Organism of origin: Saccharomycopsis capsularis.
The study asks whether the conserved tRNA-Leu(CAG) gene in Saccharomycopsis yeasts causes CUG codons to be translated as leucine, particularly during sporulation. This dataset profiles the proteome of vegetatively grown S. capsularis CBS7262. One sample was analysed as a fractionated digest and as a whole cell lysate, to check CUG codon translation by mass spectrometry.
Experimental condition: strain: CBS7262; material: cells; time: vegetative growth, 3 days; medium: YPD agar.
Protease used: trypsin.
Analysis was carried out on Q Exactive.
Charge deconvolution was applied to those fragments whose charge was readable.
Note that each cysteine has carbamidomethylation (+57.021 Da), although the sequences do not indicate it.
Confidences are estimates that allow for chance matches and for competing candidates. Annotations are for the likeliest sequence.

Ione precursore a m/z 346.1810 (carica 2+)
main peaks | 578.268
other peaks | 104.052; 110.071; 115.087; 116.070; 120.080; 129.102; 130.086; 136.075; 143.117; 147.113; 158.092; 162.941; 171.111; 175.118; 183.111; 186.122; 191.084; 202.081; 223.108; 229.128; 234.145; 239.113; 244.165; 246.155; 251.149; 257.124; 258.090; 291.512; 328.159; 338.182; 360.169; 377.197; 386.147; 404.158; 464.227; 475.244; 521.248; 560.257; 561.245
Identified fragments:
175.12  y1 +R
246.16  y2 +A
377.20  y3 +M
464.23  y4 +S
521.25  y5 +G
578.27  y6 +G
171.11  b2 +IG
158.09  y1-NH3
229.13  y2-NH3
360.17  y3-NH3
560.26  y6-H2O
561.25  y6-NH3
143.12  a2
202.08  internal-GGS
104.05  imm M
Best match: IGGSMAR
Certainty: 99%
Elemental formula: C27H50N10O9S
Theoretical neutral mass: 690.3483 Da
Precursor mass error: -1.2 ppm
Measured neutral mass: 690.347 Da
Stretches of unproven order: none